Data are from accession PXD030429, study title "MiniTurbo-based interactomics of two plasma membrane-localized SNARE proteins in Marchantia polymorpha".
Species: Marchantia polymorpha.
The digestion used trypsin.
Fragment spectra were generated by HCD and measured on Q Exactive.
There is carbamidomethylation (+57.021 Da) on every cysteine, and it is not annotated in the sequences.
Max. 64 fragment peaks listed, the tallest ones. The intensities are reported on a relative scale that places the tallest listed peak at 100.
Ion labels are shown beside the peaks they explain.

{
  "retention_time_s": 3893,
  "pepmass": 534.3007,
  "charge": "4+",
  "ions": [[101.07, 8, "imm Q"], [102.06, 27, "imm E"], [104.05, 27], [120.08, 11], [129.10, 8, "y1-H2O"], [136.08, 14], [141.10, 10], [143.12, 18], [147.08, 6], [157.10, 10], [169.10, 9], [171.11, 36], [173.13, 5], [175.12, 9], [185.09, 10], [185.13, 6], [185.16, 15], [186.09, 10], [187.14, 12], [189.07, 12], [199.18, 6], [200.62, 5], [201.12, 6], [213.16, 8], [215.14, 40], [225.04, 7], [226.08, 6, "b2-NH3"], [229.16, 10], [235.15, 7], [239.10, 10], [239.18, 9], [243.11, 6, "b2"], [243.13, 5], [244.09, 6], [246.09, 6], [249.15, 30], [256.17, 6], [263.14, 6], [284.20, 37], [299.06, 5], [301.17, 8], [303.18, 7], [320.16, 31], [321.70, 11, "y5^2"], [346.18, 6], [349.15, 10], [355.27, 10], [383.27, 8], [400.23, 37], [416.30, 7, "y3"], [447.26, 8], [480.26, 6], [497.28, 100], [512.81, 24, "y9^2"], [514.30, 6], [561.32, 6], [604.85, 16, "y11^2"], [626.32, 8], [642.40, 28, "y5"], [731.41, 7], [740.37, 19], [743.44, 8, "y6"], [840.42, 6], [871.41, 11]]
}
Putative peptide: NQKLLEEAPSPALTPELRK [0.90]
Modifications: none | Molecular formula: C94H160N26O30 | Precursor mass error: -2.7 ppm | Intensity explained: 17% | Cleavages seen: 6 of 18 | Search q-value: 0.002 | From protein: Biotin carboxylase (AXG93_669s1170, A0A176W9Z8) | Location: 332-350 | Protein's organism: Marchantia polymorpha | Order taken from the database: N1-Q2, K3-A8, P9-S10, P11-L13, P15-E16, L17-K19
Likely also present: VALVYGQMNEPPGAR (3+), giving b2 171.11, y1 175.12, b3 284.20, y3 303.18, b4 383.27, y4 400.23, y5 497.28, b7 731.41, y7 740.37, y8 871.41